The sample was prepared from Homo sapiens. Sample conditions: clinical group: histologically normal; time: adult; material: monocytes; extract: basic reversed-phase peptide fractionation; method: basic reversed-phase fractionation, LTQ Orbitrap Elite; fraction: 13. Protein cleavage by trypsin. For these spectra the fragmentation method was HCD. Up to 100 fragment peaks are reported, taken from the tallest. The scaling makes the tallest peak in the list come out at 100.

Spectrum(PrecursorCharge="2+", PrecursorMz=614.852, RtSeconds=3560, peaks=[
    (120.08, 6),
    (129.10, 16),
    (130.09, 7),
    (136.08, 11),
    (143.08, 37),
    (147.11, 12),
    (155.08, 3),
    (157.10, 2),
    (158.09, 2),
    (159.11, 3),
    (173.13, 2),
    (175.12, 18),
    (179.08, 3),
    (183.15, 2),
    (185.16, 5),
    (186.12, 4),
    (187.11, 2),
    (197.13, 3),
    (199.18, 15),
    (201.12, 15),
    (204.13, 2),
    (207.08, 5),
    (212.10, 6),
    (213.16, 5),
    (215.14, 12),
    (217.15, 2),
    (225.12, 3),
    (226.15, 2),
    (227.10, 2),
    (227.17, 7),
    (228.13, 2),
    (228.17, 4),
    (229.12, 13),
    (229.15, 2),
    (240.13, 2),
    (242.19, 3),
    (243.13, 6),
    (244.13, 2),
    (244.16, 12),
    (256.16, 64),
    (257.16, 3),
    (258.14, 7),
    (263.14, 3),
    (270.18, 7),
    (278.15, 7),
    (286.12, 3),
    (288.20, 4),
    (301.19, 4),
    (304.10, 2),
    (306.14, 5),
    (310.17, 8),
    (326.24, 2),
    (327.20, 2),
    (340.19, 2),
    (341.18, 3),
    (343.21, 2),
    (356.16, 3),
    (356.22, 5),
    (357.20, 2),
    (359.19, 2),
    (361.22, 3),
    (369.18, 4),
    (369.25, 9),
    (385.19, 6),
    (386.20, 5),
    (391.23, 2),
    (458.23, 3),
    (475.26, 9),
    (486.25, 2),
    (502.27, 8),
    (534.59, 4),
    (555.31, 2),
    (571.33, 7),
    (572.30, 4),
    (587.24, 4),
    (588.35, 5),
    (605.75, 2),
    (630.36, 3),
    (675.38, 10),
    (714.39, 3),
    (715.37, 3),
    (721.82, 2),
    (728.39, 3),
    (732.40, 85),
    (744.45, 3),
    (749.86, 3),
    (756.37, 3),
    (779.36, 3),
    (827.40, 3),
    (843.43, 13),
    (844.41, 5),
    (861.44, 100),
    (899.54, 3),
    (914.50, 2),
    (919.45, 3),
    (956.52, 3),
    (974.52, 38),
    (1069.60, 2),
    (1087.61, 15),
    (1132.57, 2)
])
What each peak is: y1 = 175.12, y3 = 361.22, y4 = 475.26, y5 = 588.35, y6 = 675.38, y7 = 732.40, y8 = 861.44, y9 = 974.52, y10 = 1087.61, y1-NH3 = 158.09, y2-NH3 = 257.16, y3-H2O = 343.21, y4-NH3 = 458.23, y7-H2O = 714.39, y7-NH3 = 715.37, y8-H2O = 843.43, y8-NH3 = 844.41, y9-H2O = 956.52, y10-H2O = 1069.60, a2 = 227.17, int SV-CO = 159.11, int SI-CO = 173.13, int SV = 187.11, int SI = 201.12, int IE-CO = 215.14, int IE-H2O = 225.12, int IN = 228.13, int GSI-H2O = 240.13, int IE = 243.13, int GSI = 258.14, int LIE = 356.22
Suggested sequence: (ac)-VLIEGSINSVR, probable
Intensity explained: 49% | Bonds covered: 9 of 10 | Protein match: Actin-related protein 2/3 complex subunit 4 (ARPC4, P59998) | Neutral mass: 1227.689 Da | Residues the ladder does not order: S9-V10